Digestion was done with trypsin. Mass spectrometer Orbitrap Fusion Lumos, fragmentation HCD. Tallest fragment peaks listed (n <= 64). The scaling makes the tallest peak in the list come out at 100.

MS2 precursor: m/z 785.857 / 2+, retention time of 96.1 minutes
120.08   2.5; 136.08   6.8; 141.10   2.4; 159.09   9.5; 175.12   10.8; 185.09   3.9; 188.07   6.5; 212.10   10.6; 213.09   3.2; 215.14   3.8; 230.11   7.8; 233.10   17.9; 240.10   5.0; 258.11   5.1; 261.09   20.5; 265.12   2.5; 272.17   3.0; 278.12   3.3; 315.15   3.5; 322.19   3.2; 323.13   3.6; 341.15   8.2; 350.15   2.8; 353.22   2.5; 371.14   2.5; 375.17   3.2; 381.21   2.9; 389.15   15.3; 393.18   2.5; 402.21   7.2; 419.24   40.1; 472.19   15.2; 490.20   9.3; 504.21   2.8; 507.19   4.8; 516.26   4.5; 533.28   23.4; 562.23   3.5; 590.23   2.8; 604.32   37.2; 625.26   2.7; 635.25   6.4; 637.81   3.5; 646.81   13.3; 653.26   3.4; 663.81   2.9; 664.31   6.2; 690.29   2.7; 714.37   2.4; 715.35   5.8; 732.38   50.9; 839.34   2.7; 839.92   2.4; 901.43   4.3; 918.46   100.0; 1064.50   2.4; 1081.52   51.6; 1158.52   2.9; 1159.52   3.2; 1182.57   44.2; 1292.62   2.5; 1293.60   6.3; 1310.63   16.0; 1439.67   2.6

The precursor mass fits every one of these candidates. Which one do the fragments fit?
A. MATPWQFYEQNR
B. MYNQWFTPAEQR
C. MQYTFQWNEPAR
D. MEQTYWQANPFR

It is D, MEQTYWQANPFR. Per candidate, the matched b and y ions number 2 for A, 2 for B, 2 for C and 16 for D.

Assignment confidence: firm, 99%
Annotated peaks:
  918.46 y(7)
  1081.52 y(8)
  732.38 y(6)
  1182.57 y(9)
  419.24 y(3)
  604.32 y(5)
  533.28 y(4)
  261.09 b(2)
  233.10 a(2)
  1310.63 y(10)
  389.15 b(3)
  472.19 b(4)-H2O
  646.81 y(10)-H2O(2+)
  175.12 y(1)
  212.10 int(NP)
  159.09 imm(W)
  490.20 b(4)
  230.11 int(QT)
  402.21 y(3)-NH3
  136.08 imm(Y)
  635.25 b(5)-H2O
  1293.60 y(10)-NH3
  715.35 y(6)-NH3
  258.11 int(EQ)
  240.10 int(EQ-H2O)
  516.26 y(4)-NH3
  901.43 y(7)-NH3
  315.15 int(WQ)
  653.26 b(5)
  375.17 int(QTY-H2O)
  322.19 y(2)
  350.15 int(YW)
  625.26 a(5)
  839.34 b(6)
  1439.67 y(11)
  265.12 int(TY)
  393.18 int(QTY)
  1292.62 y(10)-H2O
  120.08 imm(F)
  371.14 b(3)-H2O
  1064.50 y(8)-NH3